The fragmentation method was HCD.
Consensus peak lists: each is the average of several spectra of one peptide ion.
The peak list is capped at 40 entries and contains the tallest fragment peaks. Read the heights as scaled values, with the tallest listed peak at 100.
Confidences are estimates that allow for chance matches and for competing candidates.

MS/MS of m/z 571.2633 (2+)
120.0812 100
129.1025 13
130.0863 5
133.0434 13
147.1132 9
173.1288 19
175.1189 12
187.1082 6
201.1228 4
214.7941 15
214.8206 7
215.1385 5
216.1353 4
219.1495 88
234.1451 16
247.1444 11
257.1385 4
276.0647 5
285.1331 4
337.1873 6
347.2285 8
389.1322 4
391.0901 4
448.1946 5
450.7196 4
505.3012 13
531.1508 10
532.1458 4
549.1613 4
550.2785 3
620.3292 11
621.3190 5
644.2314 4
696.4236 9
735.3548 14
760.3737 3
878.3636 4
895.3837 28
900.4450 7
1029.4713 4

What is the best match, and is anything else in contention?
FVC[+57.0215]N[+0.9840]DGTISK
How sure: 0.99
Other candidates: nothing close

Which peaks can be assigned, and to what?
147.11 = y1, 234.15 = y2, 347.23 = y3, 505.30 = y5, 620.33 = y6, 735.35 = y7, 895.38 = y8, 448.19 = y8²⁺, 247.14 = b2, 129.10 = y1-H2O, 130.09 = y1-NH3, 216.14 = y2-H2O, 878.36 = y8-NH3, 219.15 = a2, 173.13 = internal IS-CO, 201.12 = internal IS, 215.14 = internal TI, 276.06 = internal C[+57.0215]N[+0.9840], 389.13 = internal N[+0.9840]DGT, 391.09 = internal C[+57.0215]N[+0.9840]D, 120.08 = immonium F, 133.04 = immonium C(cam)

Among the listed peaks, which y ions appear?
y1, y2, y3, y5, y6, y7 and y8.

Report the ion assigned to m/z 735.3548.
That's y7 at m/z 735.3548, in other words the last 7 residues (NDGTISK), charge 1+.

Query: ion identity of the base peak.
The ion observed at m/z 120.0812 is immonium F. It represents the immonium ion of phenylalanine.